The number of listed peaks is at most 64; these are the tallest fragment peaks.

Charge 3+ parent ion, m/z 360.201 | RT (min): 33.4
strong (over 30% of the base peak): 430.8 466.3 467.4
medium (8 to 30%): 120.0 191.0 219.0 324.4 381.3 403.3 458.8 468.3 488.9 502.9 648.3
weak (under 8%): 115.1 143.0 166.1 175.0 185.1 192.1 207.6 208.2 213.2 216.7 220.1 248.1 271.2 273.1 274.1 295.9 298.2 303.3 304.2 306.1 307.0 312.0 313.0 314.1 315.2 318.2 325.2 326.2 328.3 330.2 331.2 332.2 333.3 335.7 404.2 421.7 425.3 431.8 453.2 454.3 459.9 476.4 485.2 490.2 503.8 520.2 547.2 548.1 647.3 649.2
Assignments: 175.0 = y1; 648.3 = y5; 381.3 = y6++; 430.8 = y7++; 466.3 = y8++; 219.0 = b2; 318.2 = b3; 191.0 = a2; 324.4 = b6++ or y5++; 120.0 = imm F; 649.2 = y5 iso1
Possible identities: {"FAVITDEKR": "confident, 99%"}
Modified residues: none; Monoisotopic mass: 1077.5819 Da; Matched intensity: 49%; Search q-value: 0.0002; Protein: Alcohol dehydrogenase 4 (TCDM_02375, V5BRQ8); Protein positions: 158-166; Observed mass: 1077.581 Da; Order not shown by the fragments: T5-K8

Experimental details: The sample was obtained from Trypanosoma cruzi Dm28c. Sample conditions: strain: Dm28c; genotype: wild type. Enzyme used for proteolysis: trypsin. Spectrometer: LTQ Orbitrap XL ETD. Expect fragment mass errors of up to 0.5 m/z.